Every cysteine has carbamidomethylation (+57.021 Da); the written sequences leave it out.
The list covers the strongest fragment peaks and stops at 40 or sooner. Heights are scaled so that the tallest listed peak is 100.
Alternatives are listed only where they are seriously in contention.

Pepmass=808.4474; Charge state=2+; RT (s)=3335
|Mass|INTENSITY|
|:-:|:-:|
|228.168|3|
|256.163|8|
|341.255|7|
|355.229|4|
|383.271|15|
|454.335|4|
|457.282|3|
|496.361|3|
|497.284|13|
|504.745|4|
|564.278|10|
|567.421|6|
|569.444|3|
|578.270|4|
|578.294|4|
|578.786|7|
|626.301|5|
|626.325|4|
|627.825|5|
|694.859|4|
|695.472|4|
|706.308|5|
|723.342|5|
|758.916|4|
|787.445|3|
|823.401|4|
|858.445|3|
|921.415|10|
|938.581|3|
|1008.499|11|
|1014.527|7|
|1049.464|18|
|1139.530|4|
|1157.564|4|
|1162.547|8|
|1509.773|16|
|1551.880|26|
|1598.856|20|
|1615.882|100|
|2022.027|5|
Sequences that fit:
  VKLLIQNQDEM[Oxidation]IR, 0.99
Chemical formula: C69H122N20O22S | Theoretical neutral mass: 1614.8763 Da | Share of listed intensity explained: 48% | Backbone bonds with an ion: 7 of 12 | From protein: ADP,ATP carrier protein (anc1, Q09188) | Order not fixed by the main ion series: N7-D9, E10-R13
Ions assigned: y4+ (564.278), y7+ (921.415), y8+ (1049.464), y9+ (1162.547), y11++ (694.859), y12++ (758.916), b2+ (228.168), b3+ (341.255), b4+ (454.335), b5+ (567.421), b6+ (695.472), precursor+ (1615.882), int. LIQ (355.229)

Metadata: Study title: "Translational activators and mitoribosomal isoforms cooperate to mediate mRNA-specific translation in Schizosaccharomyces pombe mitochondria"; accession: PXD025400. Origin (species): Schizosaccharomyces pombe 927. The study identifies translational activators (Cbp7, Cbp8) and partners controlling Cytb and Cox1 synthesis in fission yeast mitochondria. cMyc-tagged Cbp7, Mrh5 and Ppr4 were immunoprecipitated from mitochondrial extracts, with an untagged wild type as control, and co-purifying proteins were identified by LC-MS/MS. Conditions of this sample: material: mitochondria; extract: anti-cMyc immunoprecipitate. The digesting enzyme was trypsin. What were the spectra measured on? timsTOF Pro.